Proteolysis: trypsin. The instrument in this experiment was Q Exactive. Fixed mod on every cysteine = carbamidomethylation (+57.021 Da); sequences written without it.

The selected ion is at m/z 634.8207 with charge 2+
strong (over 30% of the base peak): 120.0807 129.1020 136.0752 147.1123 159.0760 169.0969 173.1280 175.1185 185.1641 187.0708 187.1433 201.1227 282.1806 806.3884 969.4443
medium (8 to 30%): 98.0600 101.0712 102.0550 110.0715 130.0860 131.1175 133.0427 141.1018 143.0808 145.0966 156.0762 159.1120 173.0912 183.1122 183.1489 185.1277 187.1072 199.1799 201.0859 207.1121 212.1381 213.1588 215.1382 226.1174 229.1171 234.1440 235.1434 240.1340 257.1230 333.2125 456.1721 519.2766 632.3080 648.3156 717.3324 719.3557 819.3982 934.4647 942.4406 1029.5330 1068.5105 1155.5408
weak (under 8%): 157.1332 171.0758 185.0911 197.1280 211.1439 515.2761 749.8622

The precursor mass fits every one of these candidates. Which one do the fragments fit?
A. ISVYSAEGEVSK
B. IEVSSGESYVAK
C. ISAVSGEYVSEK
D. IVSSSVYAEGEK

A, sequence ISVYSAEGEVSK. Matched b and y ion counts: 11 for A, 2 for B, 5 for C and 4 for D.

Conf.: 99%
Interpreted peaks:
102.0550 Imm-E
129.1020 y1-H2O
130.0860 y1-NH3
136.0752 Imm-Y
147.1123 y1
173.1280 a2
183.1122 b2-H2O
201.1227 b2
234.1440 y2
282.1806 b3-H2O
333.2125 y3
519.2766 y5
648.3156 y6
719.3557 y7
806.3884 y8
969.4443 y9
1068.5105 y10
1155.5408 y11